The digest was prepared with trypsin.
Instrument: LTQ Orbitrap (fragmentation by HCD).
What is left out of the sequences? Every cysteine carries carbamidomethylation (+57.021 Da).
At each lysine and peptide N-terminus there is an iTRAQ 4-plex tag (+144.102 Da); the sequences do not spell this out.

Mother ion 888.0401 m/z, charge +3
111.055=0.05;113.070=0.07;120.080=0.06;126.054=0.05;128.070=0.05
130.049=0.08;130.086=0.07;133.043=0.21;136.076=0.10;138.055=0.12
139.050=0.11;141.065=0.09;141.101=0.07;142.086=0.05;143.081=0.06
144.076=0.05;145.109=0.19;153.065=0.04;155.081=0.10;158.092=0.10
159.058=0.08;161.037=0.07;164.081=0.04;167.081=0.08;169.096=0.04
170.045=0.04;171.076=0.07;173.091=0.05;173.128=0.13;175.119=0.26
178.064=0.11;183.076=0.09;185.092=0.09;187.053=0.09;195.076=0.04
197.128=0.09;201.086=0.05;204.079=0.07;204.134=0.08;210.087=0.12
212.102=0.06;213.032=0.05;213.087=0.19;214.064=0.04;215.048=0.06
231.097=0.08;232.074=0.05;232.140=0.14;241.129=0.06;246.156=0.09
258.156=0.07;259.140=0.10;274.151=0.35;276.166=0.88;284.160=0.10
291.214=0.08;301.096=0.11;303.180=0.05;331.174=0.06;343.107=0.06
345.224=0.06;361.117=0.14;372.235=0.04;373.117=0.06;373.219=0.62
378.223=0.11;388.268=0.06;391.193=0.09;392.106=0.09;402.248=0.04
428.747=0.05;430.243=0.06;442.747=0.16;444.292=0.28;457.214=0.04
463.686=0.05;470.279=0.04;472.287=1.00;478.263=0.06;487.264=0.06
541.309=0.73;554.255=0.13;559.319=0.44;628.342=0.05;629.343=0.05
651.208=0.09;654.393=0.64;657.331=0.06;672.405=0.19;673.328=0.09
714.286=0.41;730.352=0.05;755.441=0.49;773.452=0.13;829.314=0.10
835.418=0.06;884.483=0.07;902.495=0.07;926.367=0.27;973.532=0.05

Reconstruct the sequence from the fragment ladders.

The 3+ precursor ion, m/z 888.0401, has neutral mass 2661.098 Da.

Take water plus a proton (19.018) as the start and read the y series from the C-terminus:
y1 175.119: +156.101 = R
y2 276.166: +101.047 = T
y3 391.193: +115.027 = D
y4 554.255: +163.062 = Y
y5 714.286: +160.031 = C(+57.02)
y6 829.314: +115.028 = D
y7 926.367: +97.053 = P
From the last y ion to the intact peptide (MH+): 1735.74 = residues left unassigned

The b series is read from the N-terminus and starts from a proton (1.007):
b1 274.151: +273.144 = E with the terminal +144.10
b2 373.219: +99.068 = V
b3 472.287: +99.068 = V
b4 559.319: +87.032 = S
b5 672.405: +113.086 = L/I
b6 773.452: +101.047 = T
b7 902.495: +129.043 = E
b8 973.532: +71.037 = A

Given the precursor mass, the b ion at 973.532 and the y ion at 926.367 break bonds that are 763.21 apart: residues left unassigned

Together the steps give EVVSLTEA<gap 763.21>PDCYDTR, with each open stretch written as its mass. L = Leu or Ile.

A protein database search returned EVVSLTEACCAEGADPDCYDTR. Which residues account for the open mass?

763.21 = C(cam)C(cam)AEGAD (calculated 763.227)
Total: 2661.111 Da calculated, 2661.098 Da from the precursor.

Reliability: confident
Interpreted peaks: y1 175.12; y2 276.17; y3 391.19; y4 554.26; y5 714.29; y6 829.31; y7 926.37; y7^2 463.69; b1 274.15; b2 373.22; b3 472.29; b4 559.32; b5 672.41; b6 773.45; b7 902.50; b8 973.53; y1-NH3 158.09; y2-H2O 258.16; y2-NH3 259.14; b4-H2O 541.31; b5-H2O 654.39; b6-H2O 755.44; b7-H2O 884.48; a1 246.16; a2 345.22; a3 444.29; internal EA-CO 173.09; internal EA-H2O 183.08; internal DP-CO 185.09; internal EA 201.09; internal AC-CO 204.08; internal DP 213.09; internal TE 231.10; internal AC 232.07; internal EAC-H2O 343.11; internal EAC 361.12; internal PDC 373.12; internal ACC 392.11; internal PDCYD 651.21; immonium C(cam) 133.04; immonium Y 136.08; cleaved tag 145.11